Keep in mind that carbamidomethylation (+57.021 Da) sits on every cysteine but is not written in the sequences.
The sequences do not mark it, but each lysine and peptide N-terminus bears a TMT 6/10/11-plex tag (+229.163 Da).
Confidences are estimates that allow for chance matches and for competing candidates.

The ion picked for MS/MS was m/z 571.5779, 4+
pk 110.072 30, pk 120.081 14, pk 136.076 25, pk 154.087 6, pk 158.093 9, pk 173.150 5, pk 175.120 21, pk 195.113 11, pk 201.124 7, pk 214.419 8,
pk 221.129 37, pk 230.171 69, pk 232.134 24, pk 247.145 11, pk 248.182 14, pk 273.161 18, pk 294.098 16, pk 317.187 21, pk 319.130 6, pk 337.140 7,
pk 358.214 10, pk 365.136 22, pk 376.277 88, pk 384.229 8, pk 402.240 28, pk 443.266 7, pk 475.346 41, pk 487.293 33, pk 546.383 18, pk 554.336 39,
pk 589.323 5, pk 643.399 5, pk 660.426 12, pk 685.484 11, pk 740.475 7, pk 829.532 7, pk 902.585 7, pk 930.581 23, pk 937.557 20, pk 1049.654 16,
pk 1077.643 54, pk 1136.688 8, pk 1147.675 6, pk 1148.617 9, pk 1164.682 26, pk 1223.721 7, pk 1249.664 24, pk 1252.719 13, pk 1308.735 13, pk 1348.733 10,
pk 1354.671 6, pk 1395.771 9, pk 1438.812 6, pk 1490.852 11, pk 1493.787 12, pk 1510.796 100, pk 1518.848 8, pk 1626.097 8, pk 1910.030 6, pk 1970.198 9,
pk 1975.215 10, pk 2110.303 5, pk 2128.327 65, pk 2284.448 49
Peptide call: GAKNTFSSGSDLNAVK, secure, 99%
Chemical formula: C91[13C]12H170N23[15N]3O31 | Precursor mass error: -0.6 ppm | Explained intensity: 41% | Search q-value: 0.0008 | Protein's organism: Homo sapiens | Neutral mass: 2282.282 Da | Order not shown by the fragments: G1-N4, S8-G9
Marked peaks: 1510.80 = b(11); 376.28 = y(1); 230.17 = tag ion; 1077.64 = b(6); 475.35 = y(2); 1164.68 = b(7); 930.58 = b(5); 546.38 = y(3); 1049.65 = a(6); 120.08 = Imm-F; 1308.74 = b(9); 660.43 = y(4); 1395.77 = b(10); 1136.69 = a(7); 829.53 = b(4); 902.59 = a(5); 643.40 = y(4)-NH3

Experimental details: Taxonomy: Homo sapiens. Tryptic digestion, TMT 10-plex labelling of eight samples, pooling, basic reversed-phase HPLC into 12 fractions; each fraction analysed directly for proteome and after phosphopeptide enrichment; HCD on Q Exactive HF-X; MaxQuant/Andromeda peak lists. Conditions of this sample: strain: iPSC line with NKX2-1 GFP and SFTPC tdTomato reporters; material: iPSC-derived alveolar epithelial type 2 cells; genotype: doxycycline-inducible KRAS G12D in AAVS1; extract: whole proteome; tmt mix: doxycycline vs vehicle. enzyme=trypsin. Mass spectrometer used: Q Exactive HF-X. These are deconvoluted peaks, so an ion of higher charge, the precursor included, can appear at its 1+ m/z.